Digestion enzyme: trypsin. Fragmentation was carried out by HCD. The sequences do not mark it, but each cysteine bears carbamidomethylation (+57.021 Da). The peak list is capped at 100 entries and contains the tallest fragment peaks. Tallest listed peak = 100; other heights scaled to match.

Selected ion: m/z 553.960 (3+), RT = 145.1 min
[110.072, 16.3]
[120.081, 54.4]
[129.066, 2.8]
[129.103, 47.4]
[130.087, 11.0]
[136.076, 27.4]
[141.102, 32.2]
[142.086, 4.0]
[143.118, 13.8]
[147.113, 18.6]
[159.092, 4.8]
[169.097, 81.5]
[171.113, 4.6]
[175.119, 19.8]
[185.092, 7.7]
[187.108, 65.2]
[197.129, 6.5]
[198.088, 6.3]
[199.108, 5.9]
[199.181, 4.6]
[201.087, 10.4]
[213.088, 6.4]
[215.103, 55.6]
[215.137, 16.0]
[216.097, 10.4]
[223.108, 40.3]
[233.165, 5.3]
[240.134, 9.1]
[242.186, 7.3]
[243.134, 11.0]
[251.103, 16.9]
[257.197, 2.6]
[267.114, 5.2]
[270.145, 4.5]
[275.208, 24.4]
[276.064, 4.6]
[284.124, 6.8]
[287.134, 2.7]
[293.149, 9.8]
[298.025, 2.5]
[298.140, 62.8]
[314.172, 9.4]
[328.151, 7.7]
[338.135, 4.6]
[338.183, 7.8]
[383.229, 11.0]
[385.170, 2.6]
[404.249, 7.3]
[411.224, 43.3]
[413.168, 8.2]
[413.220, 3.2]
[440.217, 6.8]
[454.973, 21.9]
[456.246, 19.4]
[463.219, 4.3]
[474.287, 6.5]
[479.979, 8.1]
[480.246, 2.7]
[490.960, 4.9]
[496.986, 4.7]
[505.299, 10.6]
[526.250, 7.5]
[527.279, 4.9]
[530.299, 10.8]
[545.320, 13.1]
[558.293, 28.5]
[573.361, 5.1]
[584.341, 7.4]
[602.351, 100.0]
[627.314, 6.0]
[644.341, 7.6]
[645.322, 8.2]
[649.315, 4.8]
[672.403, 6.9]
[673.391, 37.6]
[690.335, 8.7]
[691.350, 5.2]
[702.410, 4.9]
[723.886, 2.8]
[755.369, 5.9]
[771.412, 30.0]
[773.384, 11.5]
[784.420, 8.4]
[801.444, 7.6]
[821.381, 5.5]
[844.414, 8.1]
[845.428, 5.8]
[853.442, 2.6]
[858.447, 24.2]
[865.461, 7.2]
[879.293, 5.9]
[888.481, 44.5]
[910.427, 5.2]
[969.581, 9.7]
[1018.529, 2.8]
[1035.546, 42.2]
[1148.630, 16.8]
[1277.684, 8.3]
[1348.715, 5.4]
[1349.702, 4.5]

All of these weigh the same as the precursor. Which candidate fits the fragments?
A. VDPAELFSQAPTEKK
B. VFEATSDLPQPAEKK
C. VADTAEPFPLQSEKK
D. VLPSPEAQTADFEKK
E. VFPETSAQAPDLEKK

A = VDPAELFSQAPTEKK.

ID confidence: confident
Fragment assignments:
y5+ 602.351
a2+ 187.108
internal PAE 298.140
b2+ 215.103
imm. F 120.081
y1-H2O+ 129.103
y8+ 888.481
internal PAEL 411.224
y9+ 1035.546
y6+ 673.391
internal PAELF 558.293
y2+ 275.208
internal PTEK 456.246
y1+ 147.113
y10+ 1148.630
y1-NH3+ 130.087
y4+ 505.299
internal AEL 314.172
y7-NH3+ 784.420
y11+ 1277.684
internal DPAE 413.168
internal PAELFS 645.322
internal PTE 328.151
y7+ 801.444
y5-H2O+ 584.341
y3+ 404.249
internal DPA 284.124
y12+ 1348.715
internal APT 270.145
y9-NH3+ 1018.529
internal SQA 287.134
y2-H2O+ 257.197